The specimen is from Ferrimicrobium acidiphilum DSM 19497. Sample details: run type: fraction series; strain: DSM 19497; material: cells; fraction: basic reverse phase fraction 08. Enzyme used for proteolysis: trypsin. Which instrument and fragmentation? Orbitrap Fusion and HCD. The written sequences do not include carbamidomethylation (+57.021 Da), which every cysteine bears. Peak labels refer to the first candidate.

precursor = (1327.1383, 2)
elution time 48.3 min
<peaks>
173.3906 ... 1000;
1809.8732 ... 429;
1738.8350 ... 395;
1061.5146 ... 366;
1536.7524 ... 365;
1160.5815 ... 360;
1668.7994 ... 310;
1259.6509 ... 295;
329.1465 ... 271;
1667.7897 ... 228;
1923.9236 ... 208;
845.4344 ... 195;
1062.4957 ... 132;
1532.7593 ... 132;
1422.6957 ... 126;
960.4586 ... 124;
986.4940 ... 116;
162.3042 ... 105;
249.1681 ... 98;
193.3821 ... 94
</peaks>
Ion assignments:
845.4344,y_7
960.4586,y_8
1061.5146,y_9
1160.5815,y_10
1259.6509,y_11
1422.6957,y_12
1536.7524,y_13
1667.7897,y_14
1738.8350,y_15
1809.8732,y_16
329.1465,b_3
986.4940,b_10
1668.7994,y_14+i
Top candidate: AEQLSDSIAAMNYVVTDELDAELR
Match probability: 90%
PTMs: none; Elemental formula: C112H181N29O43S; Calculated mass: 2652.2589 Da; Share of listed intensity explained: 67%; Bonds covered: 11 of 23; Source protein: L-glyceraldehyde 3-phosphate reductase (gpr3, A0A0D8FSN1); Protein positions: 296-319; Protein's organism: Ferrimicrobium acidiphilum; Precursor neutral mass: 2652.262 Da; Residues whose order the peaks leave open: A1-Q3, L4-I8, E18-R24